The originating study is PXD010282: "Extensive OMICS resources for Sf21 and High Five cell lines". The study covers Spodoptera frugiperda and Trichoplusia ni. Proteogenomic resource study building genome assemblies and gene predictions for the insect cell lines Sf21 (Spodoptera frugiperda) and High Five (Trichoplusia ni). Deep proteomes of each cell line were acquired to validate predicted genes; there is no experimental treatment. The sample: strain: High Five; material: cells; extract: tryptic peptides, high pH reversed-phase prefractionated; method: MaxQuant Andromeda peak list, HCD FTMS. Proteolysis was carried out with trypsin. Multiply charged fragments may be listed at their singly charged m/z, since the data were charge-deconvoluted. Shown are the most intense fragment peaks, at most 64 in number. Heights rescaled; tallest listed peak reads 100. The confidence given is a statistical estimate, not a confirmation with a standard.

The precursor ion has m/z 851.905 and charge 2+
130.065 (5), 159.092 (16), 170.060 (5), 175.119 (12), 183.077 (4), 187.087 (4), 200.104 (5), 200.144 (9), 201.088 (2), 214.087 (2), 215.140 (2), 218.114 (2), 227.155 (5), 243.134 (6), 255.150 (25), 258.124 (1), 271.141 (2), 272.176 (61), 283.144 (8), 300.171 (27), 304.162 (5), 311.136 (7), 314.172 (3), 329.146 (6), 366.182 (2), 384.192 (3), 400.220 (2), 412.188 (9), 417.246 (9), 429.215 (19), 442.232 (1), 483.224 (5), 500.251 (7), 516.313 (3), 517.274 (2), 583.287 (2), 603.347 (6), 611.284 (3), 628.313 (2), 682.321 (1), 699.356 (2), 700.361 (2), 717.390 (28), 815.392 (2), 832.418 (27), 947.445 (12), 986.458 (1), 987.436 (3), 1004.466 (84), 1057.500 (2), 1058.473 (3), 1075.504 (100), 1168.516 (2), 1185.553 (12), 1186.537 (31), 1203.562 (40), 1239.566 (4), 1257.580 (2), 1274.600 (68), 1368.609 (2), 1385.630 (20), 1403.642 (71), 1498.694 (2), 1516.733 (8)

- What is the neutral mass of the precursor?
  1701.795 Da [(m/z − 1.00728) × 2].

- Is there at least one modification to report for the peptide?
  Nope.

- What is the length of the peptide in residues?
  It has 15 residues.

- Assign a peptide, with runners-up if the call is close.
  WLEAQAGDDNSVLER
Confidence in the match: 99%

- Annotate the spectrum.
  y1 = 175.119; y2 = 304.162; y3 = 417.246; y4 = 516.313; y5 = 603.347; y6 = 717.390; y7 = 832.418; y8 = 947.445; y9 = 1004.466; y10 = 1075.504; y11 = 1203.562; y12 = 1274.600; y13 = 1403.642; y14 = 1516.733; b2 = 300.171; b3 = 429.215; b4 = 500.251; b5 = 628.313; y3-NH3 = 400.220; y6-NH3 = 700.361; y7-NH3 = 815.392; y9-H2O = 986.458; y9-NH3 = 987.436; y10-H2O = 1057.500; y10-NH3 = 1058.473; y11-H2O = 1185.553; y11-NH3 = 1186.537; y12-NH3 = 1257.580; y13-H2O = 1385.630; b5-NH3 = 611.284; b6-NH3 = 682.321; a2 = 272.176; int. EA-H2O = 183.077; int. AQ = 200.104; int. EA = 201.088; int. LE-CO = 215.140; int. LE = 243.134; int. AQA = 271.141; int. EAQ-H2O = 311.136; int. LEA = 314.172; int. EAQ = 329.146; int. LEAQ = 442.232; W immonium = 159.092

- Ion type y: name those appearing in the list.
  y1, y2, y3, y4, y5, y6, y7, y8, y9, y10, y11, y12, y13 and y14.

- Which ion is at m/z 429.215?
  The peak at m/z 429.215 is assigned to b3, which represents the first 3 residues (WLE), charge 1+.

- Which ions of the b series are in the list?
  b2, b3, b4 and b5.